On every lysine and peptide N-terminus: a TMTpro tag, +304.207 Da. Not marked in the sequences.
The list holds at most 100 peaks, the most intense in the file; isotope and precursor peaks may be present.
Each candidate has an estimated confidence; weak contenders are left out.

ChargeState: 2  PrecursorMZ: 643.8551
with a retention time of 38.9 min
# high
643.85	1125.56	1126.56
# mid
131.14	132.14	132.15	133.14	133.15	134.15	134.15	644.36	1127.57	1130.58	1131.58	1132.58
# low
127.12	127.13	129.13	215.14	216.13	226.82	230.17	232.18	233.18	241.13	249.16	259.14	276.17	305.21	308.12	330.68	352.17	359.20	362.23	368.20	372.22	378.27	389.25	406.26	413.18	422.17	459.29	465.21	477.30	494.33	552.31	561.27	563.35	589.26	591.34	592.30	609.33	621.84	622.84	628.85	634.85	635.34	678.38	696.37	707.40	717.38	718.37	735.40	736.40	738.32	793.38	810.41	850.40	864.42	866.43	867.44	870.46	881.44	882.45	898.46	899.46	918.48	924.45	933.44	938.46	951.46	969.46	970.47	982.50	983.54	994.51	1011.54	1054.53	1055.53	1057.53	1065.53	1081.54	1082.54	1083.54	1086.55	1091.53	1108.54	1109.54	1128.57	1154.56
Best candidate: TANSGYLTR
Confidence in the match: 0.99
Bonds covered: 7 of 8
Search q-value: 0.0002
Source protein: DNA-directed RNA polymerase subunit beta' (rpoC, Q6MJ10)
Residues: 776-784
Species: Bdellovibrio bacteriovorus
Precursor neutral mass: 1285.696 Da
Order taken from the database: T8-R9
Peak assignments: 276.17 is y2, 389.25 is y3, 552.31 is y4, 609.33 is y5, 696.37 is y6, 810.41 is y7, 881.44 is y8, 406.26 is b1, 477.30 is b2, 591.34 is b3, 678.38 is b4, 735.40 is b5, 898.46 is b6, 1011.54 is b7, 259.14 is y2-NH3, 372.22 is y3-NH3, 592.30 is y5-NH3, 793.38 is y7-NH3, 864.42 is y8-NH3, 459.29 is b2-H2O, 717.38 is b5-H2O, 718.37 is b5-NH3, 994.51 is b7-NH3, 378.27 is a1, 563.35 is a3, 707.40 is a5, 870.46 is a6, 983.54 is a7, 634.85 is prec-H2O 2+, 643.85 is prec 2+, 308.12 is int SGY, 422.17 is int NSGY, 305.21 is whole tag, 127.12 is reporter, 127.13 is reporter, 129.13 is reporter, 131.14 is reporter, 132.14 is reporter, 132.15 is reporter, 133.14 is reporter, 133.15 is reporter, 134.15 is reporter, 134.15 is reporter, 644.36 is prec 2+ isotope, 736.40 is b5 isotope, 882.45 is y8 isotope, 899.46 is b6 isotope

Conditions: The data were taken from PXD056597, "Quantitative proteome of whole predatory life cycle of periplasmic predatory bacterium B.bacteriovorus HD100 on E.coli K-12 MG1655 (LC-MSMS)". This one is from Bdellovibrio bacteriovorus HD100. Sample details: strain: HD100 and K-12 MG1655; material: cell pellet; genotype: wild type; medium: Ca/HEPES buffer. The proteins were cleaved with trypsin. Tandem mass spectra were obtained on Orbitrap Fusion Lumos.